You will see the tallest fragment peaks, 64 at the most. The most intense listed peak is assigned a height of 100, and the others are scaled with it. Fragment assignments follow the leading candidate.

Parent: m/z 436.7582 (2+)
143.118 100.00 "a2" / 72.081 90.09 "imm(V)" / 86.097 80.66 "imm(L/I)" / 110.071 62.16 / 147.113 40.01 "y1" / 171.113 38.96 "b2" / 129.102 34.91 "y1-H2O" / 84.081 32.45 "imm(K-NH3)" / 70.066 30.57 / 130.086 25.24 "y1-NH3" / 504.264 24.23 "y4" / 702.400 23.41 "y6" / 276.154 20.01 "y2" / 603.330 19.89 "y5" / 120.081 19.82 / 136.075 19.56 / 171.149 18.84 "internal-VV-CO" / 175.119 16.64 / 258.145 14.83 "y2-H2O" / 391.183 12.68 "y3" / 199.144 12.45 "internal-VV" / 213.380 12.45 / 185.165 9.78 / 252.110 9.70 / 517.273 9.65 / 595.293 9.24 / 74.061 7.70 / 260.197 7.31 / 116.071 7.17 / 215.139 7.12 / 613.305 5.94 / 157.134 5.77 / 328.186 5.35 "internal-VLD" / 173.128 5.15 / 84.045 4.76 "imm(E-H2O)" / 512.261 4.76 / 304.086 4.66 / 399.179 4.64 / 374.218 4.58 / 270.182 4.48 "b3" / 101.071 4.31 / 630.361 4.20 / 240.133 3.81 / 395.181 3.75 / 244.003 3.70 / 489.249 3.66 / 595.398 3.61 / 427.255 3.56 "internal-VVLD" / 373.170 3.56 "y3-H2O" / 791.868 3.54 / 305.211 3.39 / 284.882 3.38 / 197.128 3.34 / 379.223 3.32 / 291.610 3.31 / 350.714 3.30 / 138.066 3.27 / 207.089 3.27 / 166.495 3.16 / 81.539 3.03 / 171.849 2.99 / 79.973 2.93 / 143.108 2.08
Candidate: AVVVLDEK (secure)
Bonds covered: 6 of 7 | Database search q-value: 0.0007 | Stretches of unproven order: A1-V2

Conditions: The biological material was derived from Maribacter sp. MAR_2009_72. Recorded for this sample: strain: MAR_2009_72 (DSM 29384); material: cells; medium: HaHa_100V with 0.3 g/L casamino acids; treatment: galactose; dose: 2 g/L; time: harvest at OD600 0.25. enzyme=trypsin. MS/MS on Q Exactive HF, fragmentation by HCD.